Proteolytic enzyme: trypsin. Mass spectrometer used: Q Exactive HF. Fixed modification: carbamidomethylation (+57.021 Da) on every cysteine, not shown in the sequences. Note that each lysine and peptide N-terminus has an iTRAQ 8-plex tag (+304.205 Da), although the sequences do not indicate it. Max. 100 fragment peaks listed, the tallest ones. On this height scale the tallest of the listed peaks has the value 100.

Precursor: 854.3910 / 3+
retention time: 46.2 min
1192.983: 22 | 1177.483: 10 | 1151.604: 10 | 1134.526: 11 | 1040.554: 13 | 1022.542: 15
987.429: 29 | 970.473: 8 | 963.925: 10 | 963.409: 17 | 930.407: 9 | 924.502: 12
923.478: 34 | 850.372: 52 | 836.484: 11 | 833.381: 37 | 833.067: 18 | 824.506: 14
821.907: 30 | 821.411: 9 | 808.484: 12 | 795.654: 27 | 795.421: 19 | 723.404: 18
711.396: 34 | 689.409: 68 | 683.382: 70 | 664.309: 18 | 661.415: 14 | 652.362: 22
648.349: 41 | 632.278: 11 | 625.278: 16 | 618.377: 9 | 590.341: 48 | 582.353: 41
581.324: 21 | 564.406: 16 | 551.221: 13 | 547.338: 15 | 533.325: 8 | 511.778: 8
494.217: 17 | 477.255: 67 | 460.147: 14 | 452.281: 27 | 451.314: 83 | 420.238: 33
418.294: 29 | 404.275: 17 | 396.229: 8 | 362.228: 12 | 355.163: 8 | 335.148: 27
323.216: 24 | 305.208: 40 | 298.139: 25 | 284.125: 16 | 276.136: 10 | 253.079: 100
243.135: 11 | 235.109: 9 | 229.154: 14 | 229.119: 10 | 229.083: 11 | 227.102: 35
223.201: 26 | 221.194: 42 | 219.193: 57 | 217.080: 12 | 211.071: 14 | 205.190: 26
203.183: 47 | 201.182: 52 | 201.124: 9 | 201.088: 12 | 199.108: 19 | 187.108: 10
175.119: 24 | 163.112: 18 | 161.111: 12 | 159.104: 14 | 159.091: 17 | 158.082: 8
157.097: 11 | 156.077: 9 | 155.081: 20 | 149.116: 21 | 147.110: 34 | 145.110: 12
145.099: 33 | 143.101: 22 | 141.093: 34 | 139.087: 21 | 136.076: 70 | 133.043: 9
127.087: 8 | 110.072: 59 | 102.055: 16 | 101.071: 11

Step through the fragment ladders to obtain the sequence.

The neutral mass is 2560.151 Da for the 3+ precursor at m/z 854.3910.

Here is the y series, read from the C-terminus and starting from water plus a proton (19.018):
y1 175.119: +156.101 = R
y2 335.148: +160.029 = C(+57.02)
y4 551.221: +216.073 = a gap consistent with D + T, or E + S
y5 664.309: +113.088 = L/I
y(n) 850.372: +186.063 = a gap consistent with W, or A + D, or E + G
y(n) 987.429: +137.057 = H
From the last y ion to the whole peptide (MH+): 1573.73 = an unresolved gap

b fragments, read from the N-terminus, starting with one proton (1.007):
b1 420.238: +419.231 = D with the terminal +304.21
b2 533.325: +113.087 = L/I
b3 648.349: +115.024 = D
b4 795.421: +147.072 = F
b5 923.478: +128.057 = Q
b6 1022.542: +99.064 = V
b7 1151.604: +129.062 = E

Across the two ladders, b 1151.604 to the complement of y 987.429: 423.13 = an unresolved gap

From these steps alone: DLDFQVE[423.13 Da]H[186.063 Da]L[216.073 Da]CR. L = Leu or Ile.

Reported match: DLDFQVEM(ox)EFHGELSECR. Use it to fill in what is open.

Gap 423.13 -> M(ox)EF (423.146)
Gap 186.063 -> GE (186.064)
Gap 216.073 -> SE (216.075)
The whole peptide comes to 2560.152 Da, against 2560.151 measured.

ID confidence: 0.99
Interpreted peaks: 101.071 Q immonium, 102.055 E immonium, 110.072 H immonium, 133.043 C(cam) immonium, 175.119 y1, 335.148 y2, 420.238 b1, 494.217 y8++, 533.325 b2, 551.221 y4, 632.278 y10++, 648.349 b3, 664.309 y5, 795.421 b4, 850.372 y7, 923.478 b5, 987.429 y8, 1022.542 b6, 1151.604 b7